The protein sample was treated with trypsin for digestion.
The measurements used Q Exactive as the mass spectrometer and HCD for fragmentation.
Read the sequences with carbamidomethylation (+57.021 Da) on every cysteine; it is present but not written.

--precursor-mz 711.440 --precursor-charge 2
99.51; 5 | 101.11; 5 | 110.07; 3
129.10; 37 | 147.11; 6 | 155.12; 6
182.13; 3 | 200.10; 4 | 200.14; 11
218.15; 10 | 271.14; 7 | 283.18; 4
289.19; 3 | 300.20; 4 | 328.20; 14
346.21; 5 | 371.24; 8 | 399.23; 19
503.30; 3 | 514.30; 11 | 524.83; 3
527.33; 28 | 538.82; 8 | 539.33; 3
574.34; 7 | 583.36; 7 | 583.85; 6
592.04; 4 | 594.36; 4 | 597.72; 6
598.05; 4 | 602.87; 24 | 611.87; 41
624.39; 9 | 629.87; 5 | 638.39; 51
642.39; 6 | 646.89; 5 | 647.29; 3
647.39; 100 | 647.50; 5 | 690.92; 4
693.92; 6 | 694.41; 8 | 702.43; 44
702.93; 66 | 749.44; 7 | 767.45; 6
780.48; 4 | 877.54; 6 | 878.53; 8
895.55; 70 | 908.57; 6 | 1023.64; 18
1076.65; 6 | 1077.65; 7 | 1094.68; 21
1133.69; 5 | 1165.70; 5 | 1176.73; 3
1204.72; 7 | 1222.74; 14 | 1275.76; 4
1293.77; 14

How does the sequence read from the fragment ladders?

For precursor m/z 711.440 and charge 2+: neutral mass 1420.865 Da.

y series from the C-terminal end, starting value H2O + H+ (19.018):
y1 147.11: +128.09 = K
y2 218.15: +71.04 = A
y3 289.19: +71.04 = A
y4 346.21: +57.02 = G
y6 514.30: +168.09 = tentatively A + P, order unknown
y7 642.39: +128.09 = K
y9 895.55: +253.16 = tentatively P + R, order unknown
y10 1023.64: +128.09 = K
y11 1094.68: +71.04 = A
y12 1165.70: +71.02 = A
y? 1293.77: +128.07 = tentatively Q, or A + G, order unknown
Gap from the last y ion to MH+: 128.10 = K

Take a proton (1.007) as the start and read the b series from the N-terminus:
b2 200.14: +199.13 = tentatively A + K, order unknown
b? 328.20: +128.06 = tentatively Q, or A + G, order unknown
b? 399.23: +71.03 = A
b? 527.33: +128.10 = K
b? 624.39: +97.06 = P
b? 780.48: +156.09 = R
b? 908.57: +128.09 = K
b? 1133.69: +225.12 = tentatively P + Q, order unknown
b? 1204.72: +71.03 = A
b? 1275.76: +71.04 = A
From the last b ion up to MH+ less water: 128.10 = K

Given the precursor mass, the b ion at 200.14 and the y ion at 1293.77 break bonds that are 71.03 apart: A
Given the precursor mass, the b ion at 200.14 and the y ion at 1165.70 break bonds that are 57.04 apart: G

So far the sequence reads KAGAAKPRK<168.09>GAAK, with masses in place of the unread parts.

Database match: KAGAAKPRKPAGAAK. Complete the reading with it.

The gap of 168.09 is PA, calculated 168.090.
Peptide mass: 1420.863 Da (calculated).

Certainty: 99%
Fragment matches:
ion	m/z
y14++	647.39
y9	895.55
precursor-NH3++	702.93
b14++	638.39
precursor-H2O++	702.43
y13++	611.87
y1-H2O	129.10
b6	527.33
b13++	602.87
y11	1094.68
b5	399.23
y10	1023.64
y14	1293.77
y13	1222.74
b4	328.20
y6	514.30
b2	200.14
y2	218.15
b7	624.39
y9-NH3	878.53
a5	371.24
y11-NH3	1077.65
internal-AGAA	271.14
b13	1204.72
y12++	583.36
y1	147.11
y7	642.39
b9	908.57
y12	1165.70
y4	346.21
b14-NH3++	629.87
a1	101.11
b12	1133.69
b13-NH3++	594.36
b8	780.48
internal-AGA	200.10
b14	1275.76
a4	300.20
a13	1176.73
y3	289.19
y11-NH3++	539.33
b2-H2O	182.13